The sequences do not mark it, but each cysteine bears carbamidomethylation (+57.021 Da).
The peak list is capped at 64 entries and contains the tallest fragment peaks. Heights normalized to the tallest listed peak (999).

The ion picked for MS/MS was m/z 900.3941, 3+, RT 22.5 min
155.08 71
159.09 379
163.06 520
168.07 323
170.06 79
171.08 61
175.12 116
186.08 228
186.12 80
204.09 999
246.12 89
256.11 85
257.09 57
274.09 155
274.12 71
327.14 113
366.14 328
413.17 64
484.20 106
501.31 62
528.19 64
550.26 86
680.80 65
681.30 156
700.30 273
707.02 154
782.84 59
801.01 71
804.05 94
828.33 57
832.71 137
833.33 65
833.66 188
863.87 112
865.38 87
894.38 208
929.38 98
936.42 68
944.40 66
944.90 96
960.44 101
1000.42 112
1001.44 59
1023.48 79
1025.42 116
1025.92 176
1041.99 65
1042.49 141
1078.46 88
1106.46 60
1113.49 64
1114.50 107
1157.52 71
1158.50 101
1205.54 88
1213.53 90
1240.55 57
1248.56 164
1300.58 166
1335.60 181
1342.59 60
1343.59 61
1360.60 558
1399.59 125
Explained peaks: 175.12 [y1 +R], 550.26 [y5], 681.30 [y6 +M], 828.33 [y7 +M(ox)], 929.38 [y8 +T], 1000.42 [y9 +A], 1158.50 [y11 +GT], 1399.59 [y14 +PGS], 700.30 [y14²⁺], 1113.49 [y23²⁺], 1213.53 [y25²⁺ +AE], 274.12 [b2 +WS], 1300.58 [b13], 936.42 [b20²⁺], 865.38 [y8-CH4SO], 1335.60 [y14-CH4SO], 256.11 [b2-H2O], 327.14 [b3-H2O], 246.12 [a2], 894.38 [prec-H2O³⁺], 484.20 [int. PSPSD], 159.09 [immonium W]
Proposed peptide: WSAEASGKPSPSDPGSGTATM(ox)MNSSSR
Est. probability: 85%
Not ruled out: another sequence or form (confidence 15%)
Precursor mass error: +0.2 ppm; Share of listed intensity explained: 31%; Cleavages seen: 10 of 26; Residues the ladder does not order: W1-S2, A3-E4, A5-D13, P14-S16, G17-T18, N23-S26

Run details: Proteolysis was carried out with trypsin. The fragments were produced by HCD.